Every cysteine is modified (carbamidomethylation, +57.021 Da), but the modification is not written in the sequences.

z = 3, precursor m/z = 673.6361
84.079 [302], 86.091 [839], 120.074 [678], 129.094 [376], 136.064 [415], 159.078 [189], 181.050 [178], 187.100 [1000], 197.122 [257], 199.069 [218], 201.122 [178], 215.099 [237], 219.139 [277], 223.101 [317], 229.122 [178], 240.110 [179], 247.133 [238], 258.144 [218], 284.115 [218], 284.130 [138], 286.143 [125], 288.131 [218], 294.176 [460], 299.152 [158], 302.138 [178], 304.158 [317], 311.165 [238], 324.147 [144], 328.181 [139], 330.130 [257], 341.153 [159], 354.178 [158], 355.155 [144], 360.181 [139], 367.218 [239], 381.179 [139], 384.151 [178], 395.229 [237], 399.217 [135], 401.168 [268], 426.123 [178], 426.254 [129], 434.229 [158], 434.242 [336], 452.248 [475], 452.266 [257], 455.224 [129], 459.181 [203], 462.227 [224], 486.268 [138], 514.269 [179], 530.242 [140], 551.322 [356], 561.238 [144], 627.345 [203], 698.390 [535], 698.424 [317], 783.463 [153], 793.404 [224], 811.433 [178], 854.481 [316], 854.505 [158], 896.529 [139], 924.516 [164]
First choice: DVSYM[+15.9949]DS[+79.9663]TGLGVFVGTFK, probability 35% / DVSYM[+15.9949]DST[+79.9663]GLGVFVGTFK, probability 25% / DVSY[+79.9663]M[+15.9949]DSTGLGVFVGTFK, probability 15% / DVS[+79.9663]YM[+15.9949]DSTGLGVFVGTFK, probability 10%
The doubt is over which residue is modified.
Source protein: Anti-sigma-B factor antagonist (rsbV, P17903); Location: 50-67
Marked peaks, assuming the first: {"b2": 215.099, "y2": 294.176, "b3": 302.138, "y3": 395.229, "y4-H2O": 434.242, "y4": 452.248, "y5": 551.322, "y6": 698.390, "y8": 854.481}

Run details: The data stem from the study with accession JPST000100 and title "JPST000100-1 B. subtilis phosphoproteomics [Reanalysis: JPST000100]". The specimen is from Bacillus subtilis. Recorded for this sample: extract: phosphopeptide enrichment. Proteolysis was carried out with trypsin. Instrument of acquisition: TripleTOF 5600.